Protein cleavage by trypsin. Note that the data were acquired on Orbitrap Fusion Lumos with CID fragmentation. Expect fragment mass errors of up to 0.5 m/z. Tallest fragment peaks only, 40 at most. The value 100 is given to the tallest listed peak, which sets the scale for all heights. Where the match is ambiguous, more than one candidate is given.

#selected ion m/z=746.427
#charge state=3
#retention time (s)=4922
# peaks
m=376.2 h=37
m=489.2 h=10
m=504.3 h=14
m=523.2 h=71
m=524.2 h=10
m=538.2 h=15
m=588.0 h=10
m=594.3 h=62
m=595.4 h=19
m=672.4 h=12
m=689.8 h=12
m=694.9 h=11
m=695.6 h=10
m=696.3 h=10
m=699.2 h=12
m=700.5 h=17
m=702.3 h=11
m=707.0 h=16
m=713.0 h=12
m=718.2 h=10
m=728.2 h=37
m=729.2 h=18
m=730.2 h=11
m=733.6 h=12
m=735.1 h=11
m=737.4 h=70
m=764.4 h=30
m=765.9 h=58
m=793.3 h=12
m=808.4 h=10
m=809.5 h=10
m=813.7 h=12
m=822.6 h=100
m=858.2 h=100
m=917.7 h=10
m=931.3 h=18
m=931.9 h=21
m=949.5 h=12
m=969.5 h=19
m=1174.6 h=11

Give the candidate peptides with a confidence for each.
#1 (+229.16)-EYGGLNVLVNNAGIAFK(+229.16)	confident, 99%

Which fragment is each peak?
y1 376.2 | y2 523.2 | y2+i 524.2 | b8^2 538.2 | b9^2 588.0 | y3 594.3 | y3+i 595.4 | b11^2 702.3 | b12-H2O^2 728.2 | b12^2 737.4 | y5 764.4 | b13^2 765.9 | b14^2 822.6 | b15^2 or y15^2 858.2 | y7 949.5 | b9 1174.6

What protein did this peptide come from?
Carbonyl reductase (NADPH) (A0A481BPQ4), residues 80 to 96; number of other genes with the same peptide: 9.

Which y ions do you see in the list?
y1, y2, y3, y5 and y7.

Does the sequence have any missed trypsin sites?
No, none.